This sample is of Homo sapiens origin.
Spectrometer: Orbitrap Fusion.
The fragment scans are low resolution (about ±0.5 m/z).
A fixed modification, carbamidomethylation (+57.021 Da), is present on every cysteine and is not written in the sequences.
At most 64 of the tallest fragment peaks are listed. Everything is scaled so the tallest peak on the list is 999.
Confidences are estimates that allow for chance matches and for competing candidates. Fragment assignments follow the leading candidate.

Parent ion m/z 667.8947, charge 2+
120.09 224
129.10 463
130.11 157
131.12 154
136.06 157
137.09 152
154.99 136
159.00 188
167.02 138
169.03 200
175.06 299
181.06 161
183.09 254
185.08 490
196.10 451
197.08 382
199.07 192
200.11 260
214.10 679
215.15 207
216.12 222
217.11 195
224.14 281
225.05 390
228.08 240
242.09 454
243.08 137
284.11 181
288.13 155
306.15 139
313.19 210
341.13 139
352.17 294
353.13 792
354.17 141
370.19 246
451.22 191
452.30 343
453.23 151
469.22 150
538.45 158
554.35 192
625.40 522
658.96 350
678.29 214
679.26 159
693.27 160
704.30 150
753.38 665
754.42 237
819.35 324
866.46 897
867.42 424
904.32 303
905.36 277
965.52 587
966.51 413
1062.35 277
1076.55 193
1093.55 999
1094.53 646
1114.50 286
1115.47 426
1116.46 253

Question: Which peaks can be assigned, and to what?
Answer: y1 (185.08), y2 (313.19), y4 (554.35), y5 (625.40), y6 (753.38), y7 (866.46), y8 (965.52), y9 (1093.55), b2 (242.09), b3 (370.19), b4 (469.22), y1-18 (167.02), y9-17 (1076.55), b2-18 (224.14), b2-17 (225.05), b3-18 (352.17), b3-17 (353.13), b4-18 (451.22), b4-17 (452.30), b6-17 (693.27), a2 (214.10), p-18(2+) (658.96), b3-17+i (354.17), y6+i (754.42), y7+i (867.42), y8+i (966.51), y9+i (1094.53)

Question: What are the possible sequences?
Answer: {"QIQVLQAQLQR(+10.01)": "99%"}

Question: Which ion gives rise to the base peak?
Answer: m/z: 1093.55 | Ion: y9 | Description: the last 9 residues (QVLQAQLQR), charge 1+

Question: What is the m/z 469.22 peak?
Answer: The identity of the m/z 469.22 peak is b4: the first 4 residues (QIQV), charge 1+.